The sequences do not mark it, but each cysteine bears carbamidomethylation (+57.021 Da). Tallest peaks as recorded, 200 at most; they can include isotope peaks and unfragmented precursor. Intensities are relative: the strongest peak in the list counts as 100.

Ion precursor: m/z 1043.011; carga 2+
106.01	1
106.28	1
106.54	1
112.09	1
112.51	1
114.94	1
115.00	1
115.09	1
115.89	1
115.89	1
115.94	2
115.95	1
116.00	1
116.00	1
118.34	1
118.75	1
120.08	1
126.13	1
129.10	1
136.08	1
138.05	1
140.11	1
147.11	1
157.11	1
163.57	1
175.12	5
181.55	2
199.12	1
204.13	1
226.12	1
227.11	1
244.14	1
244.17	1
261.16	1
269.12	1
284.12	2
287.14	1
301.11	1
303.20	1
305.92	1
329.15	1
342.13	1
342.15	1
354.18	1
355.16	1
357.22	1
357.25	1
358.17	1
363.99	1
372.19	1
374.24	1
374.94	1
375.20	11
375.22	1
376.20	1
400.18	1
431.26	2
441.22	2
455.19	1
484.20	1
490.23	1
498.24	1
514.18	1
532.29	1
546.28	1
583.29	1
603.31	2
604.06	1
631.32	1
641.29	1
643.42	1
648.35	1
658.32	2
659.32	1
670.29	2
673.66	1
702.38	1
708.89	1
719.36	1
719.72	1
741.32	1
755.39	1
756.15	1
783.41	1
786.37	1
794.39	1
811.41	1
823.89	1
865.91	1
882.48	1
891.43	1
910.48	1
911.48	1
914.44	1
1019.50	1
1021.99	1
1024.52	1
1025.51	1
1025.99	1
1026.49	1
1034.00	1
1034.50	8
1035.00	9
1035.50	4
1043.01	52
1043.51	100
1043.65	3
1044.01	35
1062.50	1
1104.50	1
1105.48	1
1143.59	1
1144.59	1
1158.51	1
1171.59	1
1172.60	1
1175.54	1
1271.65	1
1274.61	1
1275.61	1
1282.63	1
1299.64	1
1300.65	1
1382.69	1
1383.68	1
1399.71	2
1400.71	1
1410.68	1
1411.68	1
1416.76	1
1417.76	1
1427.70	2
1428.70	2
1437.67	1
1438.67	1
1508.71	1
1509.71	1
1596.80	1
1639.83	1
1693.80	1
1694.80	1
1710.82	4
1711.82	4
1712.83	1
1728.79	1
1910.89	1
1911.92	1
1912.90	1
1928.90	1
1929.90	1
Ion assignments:
175.12  y1 +R
375.20  y3 +AE
490.23  y4 +D
658.32  y6 +PA
786.37  y7 +Q
914.44  y8 +Q
1175.54  y10 +NF
1274.61  y11 +V
1437.67  y12 +Y
1508.71  y13 +A
1728.79  y15 +GY
1928.90  y17 +SL
244.14  b2 +RS
357.22  b3 +L
648.35  b6 +GYA
811.41  b7 +Y
910.48  b8 +V
1024.52  b9 +N
1171.59  b10 +F
1299.64  b11 +Q
1427.70  b12 +Q
1710.82  b15 +PAD
891.43  b16++ +A
1910.89  b17 +E
157.11  y1-H2O
287.14  y2-NH3
358.17  y3-NH3
641.29  y6-NH3
1158.51  y10-NH3
227.11  b2-NH3
631.32  b6-NH3
794.39  b7-NH3
1282.63  b11-NH3
1410.68  b12-NH3
1693.80  b15-NH3
783.41  a7
882.48  a8
1143.59  a10
1271.65  a11
1399.71  a12
1034.00  precursor-H2O++
1034.50  precursor-NH3++
1043.01  precursor++
226.12  QP internal
284.12  PAD internal
354.18  QQP internal
355.16  PADA internal
484.20  PADAE internal
112.09  imm. R-NH3
120.08  imm. F
136.08  imm. Y
376.20  y3 iso1
659.32  y6 iso1
911.48  b8 iso1
1035.00  precursor-NH3++ iso1
1035.50  precursor-NH3++ iso2
1043.51  precursor++ iso1
1044.01  precursor++ iso2
1144.59  a10 iso1
1172.60  b10 iso1
1275.61  y11 iso1
1300.65  b11 iso1
1400.71  a12 iso1
1411.68  b12-NH3 iso1
1428.70  b12 iso1
1438.67  y12 iso1
1509.71  y13 iso1
1694.80  b15-NH3 iso1
1711.82  b15 iso1
1712.83  b15 iso2
1929.90  y17 iso1
Suggested sequence: RSLGYAYVNFQQPADAER [high, 99%]
PTMs: none; Elemental formula: C92H137N27O29; Theoretical neutral mass: 2084.0076 Da; Matched intensity: 84%; Bond coverage: 15 of 17; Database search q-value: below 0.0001; Precursor neutral mass: 2084.007 Da; Order not fixed by the main ion series: G4-Y5, P13-A14

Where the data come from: The study's record names Escherichia coli and Homo sapiens. Recorded for this sample: strain: A549; material: cells; treatment: 4% formaldehyde fixation; dose: 1 mM labeling reagent; time: 30 min labeling; medium: Ham's F-12K with 10% FBS. The peptides result from digestion with trypsin. MS instrument: Orbitrap Eclipse | fragmentation: HCD.